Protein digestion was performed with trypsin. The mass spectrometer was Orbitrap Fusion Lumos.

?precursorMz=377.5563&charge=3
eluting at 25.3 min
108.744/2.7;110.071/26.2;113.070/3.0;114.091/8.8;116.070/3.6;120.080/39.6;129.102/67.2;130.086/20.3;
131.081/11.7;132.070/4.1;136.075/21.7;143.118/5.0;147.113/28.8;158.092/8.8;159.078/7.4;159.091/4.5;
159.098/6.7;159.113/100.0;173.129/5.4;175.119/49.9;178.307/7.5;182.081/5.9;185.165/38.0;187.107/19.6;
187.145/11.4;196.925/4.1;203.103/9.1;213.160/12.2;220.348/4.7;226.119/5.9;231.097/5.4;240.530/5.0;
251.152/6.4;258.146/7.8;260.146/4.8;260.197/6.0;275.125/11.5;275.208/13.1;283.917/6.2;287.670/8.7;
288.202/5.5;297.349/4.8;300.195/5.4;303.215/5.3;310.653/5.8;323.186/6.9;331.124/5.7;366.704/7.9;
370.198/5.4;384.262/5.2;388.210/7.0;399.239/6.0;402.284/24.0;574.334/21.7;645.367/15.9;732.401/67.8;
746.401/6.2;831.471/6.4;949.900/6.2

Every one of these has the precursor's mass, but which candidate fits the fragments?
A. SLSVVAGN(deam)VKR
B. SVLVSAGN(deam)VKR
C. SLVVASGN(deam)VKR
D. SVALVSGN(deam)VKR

Final answer: B, SVLVSAGN(deam)VKR. b and y ion matches: 7 for A, 12 for B, 9 for C and 7 for D.

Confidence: firm, 98%
Fragment matches: 175.119 [y1]; 303.215 [y2]; 402.284 [y3]; 574.334 [y5]; 287.670 [y5^2]; 645.367 [y6]; 323.186 [y6^2]; 732.401 [y7]; 366.704 [y7^2]; 831.471 [y8]; 187.107 [b2]; 300.195 [b3]; 158.092 [y1-NH3]; 159.113 [a2]; 131.081 [internal SA-CO]; 159.078 [internal SA]; 185.165 [internal VL-CO]; 213.160 [internal VL]; 258.146 [internal VSA]; 331.124 [internal SAGN(deam)]